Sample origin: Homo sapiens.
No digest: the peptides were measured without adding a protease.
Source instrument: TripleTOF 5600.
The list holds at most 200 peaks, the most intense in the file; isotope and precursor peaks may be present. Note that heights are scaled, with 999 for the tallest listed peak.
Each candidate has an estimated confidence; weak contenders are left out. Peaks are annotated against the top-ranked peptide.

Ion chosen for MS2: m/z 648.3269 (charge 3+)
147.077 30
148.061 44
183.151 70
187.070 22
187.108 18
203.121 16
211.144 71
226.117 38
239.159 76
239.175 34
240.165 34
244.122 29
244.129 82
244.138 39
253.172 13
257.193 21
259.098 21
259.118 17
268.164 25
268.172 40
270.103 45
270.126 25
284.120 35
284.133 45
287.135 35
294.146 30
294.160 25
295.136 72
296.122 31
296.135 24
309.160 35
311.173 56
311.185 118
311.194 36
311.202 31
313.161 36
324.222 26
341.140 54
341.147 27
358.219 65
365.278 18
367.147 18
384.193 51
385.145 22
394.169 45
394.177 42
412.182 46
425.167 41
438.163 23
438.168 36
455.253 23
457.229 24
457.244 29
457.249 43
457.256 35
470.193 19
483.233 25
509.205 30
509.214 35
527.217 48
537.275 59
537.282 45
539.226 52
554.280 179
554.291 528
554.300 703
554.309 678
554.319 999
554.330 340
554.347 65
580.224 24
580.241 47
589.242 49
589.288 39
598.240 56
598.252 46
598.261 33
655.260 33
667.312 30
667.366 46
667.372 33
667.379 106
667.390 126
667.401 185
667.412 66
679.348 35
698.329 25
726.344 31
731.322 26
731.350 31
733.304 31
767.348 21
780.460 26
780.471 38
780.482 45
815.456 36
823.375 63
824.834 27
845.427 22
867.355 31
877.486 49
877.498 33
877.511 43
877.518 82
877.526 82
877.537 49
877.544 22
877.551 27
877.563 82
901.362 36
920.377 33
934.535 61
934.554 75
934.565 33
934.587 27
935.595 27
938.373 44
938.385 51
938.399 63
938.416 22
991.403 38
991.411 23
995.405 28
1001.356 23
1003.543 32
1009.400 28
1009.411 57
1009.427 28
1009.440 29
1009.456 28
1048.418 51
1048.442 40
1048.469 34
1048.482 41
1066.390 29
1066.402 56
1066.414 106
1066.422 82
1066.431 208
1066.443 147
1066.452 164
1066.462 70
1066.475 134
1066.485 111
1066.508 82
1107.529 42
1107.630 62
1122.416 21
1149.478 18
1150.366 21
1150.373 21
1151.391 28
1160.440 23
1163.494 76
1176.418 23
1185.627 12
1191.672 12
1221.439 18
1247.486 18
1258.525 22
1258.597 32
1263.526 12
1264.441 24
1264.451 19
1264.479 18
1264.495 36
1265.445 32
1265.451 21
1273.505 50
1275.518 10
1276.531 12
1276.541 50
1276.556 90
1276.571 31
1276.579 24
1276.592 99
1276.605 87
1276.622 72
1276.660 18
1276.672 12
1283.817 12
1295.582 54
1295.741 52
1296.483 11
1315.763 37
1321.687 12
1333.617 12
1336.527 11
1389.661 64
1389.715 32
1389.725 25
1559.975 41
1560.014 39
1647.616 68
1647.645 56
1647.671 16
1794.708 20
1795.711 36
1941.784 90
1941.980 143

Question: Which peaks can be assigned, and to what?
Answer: 147.077 is y1+, 244.129 is y2+, 457.249 is y4+, 554.309 is y5+, 667.390 is y6+, 780.471 is y7+, 877.526 is y8+, 934.554 is y9+, 187.070 is b2+, 341.140 is b4+, 527.217 is b6+, 598.252 is b7+, 655.260 is b8+, 867.355 is b10+, 938.385 is b11+, 1009.411 is b12+, 1066.443 is b13+, 1163.494 is b14+, 1276.592 is b15+, 1389.661 is b16+, 226.117 is y2-H2O+, 537.275 is y5-NH3+, 438.168 is b5-H2O+, 509.205 is b6-H2O+, 580.241 is b7-H2O+, 920.377 is b11-H2O+, 991.403 is b12-H2O+, 1048.442 is b13-H2O+, 268.164 is internal GPL, 311.185 is internal PGR, 341.147 is internal AGPD, 412.182 is internal PDAAG

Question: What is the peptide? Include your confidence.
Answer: DAGPDAAGPDAAGPLLPGRPQ, 98%

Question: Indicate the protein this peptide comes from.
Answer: Carboxypeptidase D (CPD, O75976), residues 111 to 131.

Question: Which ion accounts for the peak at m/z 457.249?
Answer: m/z 457.249, ion y4+, the last 4 residues (GRPQ), charge 1+.